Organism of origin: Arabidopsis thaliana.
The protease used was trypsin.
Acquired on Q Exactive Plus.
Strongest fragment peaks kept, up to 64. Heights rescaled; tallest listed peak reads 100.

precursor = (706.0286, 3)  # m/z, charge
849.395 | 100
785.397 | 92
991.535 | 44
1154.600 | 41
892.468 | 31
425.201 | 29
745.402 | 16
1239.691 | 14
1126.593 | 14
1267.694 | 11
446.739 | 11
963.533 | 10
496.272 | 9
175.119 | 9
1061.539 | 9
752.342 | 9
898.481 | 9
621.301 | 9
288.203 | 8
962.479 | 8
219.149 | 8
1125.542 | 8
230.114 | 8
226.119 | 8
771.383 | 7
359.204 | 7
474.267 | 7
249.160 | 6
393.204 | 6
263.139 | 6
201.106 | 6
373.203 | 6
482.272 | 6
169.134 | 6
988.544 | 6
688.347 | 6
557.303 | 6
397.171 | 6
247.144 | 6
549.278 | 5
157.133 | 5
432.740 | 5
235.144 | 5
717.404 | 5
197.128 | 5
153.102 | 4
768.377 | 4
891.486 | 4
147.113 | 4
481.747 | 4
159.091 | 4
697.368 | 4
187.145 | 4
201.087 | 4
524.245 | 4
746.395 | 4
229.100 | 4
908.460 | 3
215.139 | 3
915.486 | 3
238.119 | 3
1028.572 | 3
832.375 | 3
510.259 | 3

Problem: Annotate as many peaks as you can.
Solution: y1 175.119, y2 288.203, y4 474.267, y5 621.301, y6 752.342, y7 849.395, y7²⁺ 425.201, y8 962.479, y8²⁺ 481.747, y9 1125.542, b4 549.278, b6 745.402, b6²⁺ 373.203, b7 892.468, b7²⁺ 446.739, b8 991.535, b8²⁺ 496.272, b9 1154.600, y5-CH4SO 557.303, y6-CH4SO 688.347, y7-CH4SO 785.397, y7-NH3 832.375, y7-CH4SO²⁺ 393.204, y8-CH4SO 898.481, y9-CH4SO 1061.539, a6 717.404, int PV-CO 169.134, int PV 197.128, int PM-CO 201.106, int VF-CO 219.149, int QP 226.119, int PM 229.100, int VY-CO 235.144, int VF 247.144, int VY 263.139

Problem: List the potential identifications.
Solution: TYRQPVFVYIPMM[+15.9949]GELR [fairly high]

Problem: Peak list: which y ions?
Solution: y1, y2, y4, y5, y6, y7, y8 and y9.

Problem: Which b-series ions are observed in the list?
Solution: b4, b6, b7, b8 and b9.

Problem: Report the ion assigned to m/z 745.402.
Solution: The annotation at m/z 745.402 is b6, which stands for the first 6 residues (TYRQPV), charge 1+.

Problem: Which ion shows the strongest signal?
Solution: That peak, m/z 849.395, is y7: the last 7 residues (PMMGELR), charge 1+.